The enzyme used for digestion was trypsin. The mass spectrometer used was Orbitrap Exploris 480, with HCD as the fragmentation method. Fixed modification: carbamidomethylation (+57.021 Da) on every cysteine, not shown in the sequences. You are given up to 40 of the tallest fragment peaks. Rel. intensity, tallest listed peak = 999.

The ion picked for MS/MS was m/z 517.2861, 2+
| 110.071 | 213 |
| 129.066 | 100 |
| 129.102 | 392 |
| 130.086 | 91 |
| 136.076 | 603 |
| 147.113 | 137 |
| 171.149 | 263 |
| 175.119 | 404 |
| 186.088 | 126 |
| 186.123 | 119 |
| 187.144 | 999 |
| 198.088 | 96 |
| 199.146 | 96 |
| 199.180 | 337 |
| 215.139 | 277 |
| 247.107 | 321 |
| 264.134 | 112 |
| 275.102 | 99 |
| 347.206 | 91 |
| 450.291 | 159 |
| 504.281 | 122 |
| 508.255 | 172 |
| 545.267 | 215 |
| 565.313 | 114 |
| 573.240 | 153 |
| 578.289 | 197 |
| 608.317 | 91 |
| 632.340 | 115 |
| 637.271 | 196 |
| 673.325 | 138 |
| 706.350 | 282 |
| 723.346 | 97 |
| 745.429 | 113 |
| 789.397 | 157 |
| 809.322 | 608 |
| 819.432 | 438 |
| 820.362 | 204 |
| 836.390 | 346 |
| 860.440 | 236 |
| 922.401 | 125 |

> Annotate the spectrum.
175.119 (y1) | 187.144 (a2) | 215.139 (b2) | 578.289 (y5) | 706.350 (y6) | 819.432 (y7)

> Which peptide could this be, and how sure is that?
TIIQQTSSR
ID confidence: 0.98

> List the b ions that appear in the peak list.
b2.

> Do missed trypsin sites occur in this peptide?
No.